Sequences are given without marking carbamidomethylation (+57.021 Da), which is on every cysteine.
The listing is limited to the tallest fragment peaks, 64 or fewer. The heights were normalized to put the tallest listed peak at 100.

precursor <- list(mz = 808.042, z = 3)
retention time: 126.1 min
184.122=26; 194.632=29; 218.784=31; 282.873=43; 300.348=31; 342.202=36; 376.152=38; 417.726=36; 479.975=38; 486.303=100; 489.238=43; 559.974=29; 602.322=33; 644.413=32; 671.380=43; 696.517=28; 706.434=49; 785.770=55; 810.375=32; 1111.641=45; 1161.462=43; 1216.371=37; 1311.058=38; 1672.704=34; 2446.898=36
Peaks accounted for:
y4: 486.303
y6: 671.380
b3: 376.152
b4: 489.238
b5: 602.322
internal LDL: 342.202
Suggested sequence: M(ox)LDLLPSFSEDEDNENAPTIR
Estimated confidence: fairly high, 90%
Modified residues: oxidation on M1
Formula: C102H160N26O40S
Calculated mass: 2421.1006 Da
Explained intensity: 30%
Bond coverage: 5 of 20
Source protein: E1 ubiquitin-activating enzyme (uba7, A0A671XK77)
Taxon: Sparus aurata
Measured neutral mass: 2421.104 Da
Order taken from the database: M1-D3, P6-E15, N16-A17, P18-R21

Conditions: Organism: Sparus aurata. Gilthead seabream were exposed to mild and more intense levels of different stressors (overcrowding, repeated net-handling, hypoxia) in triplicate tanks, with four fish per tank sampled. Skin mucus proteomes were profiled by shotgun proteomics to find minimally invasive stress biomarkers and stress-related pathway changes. Sample details: material: skin mucus; treatment: hypoxia. Digestion protease: trypsin. Instrument for these spectra: Q Exactive.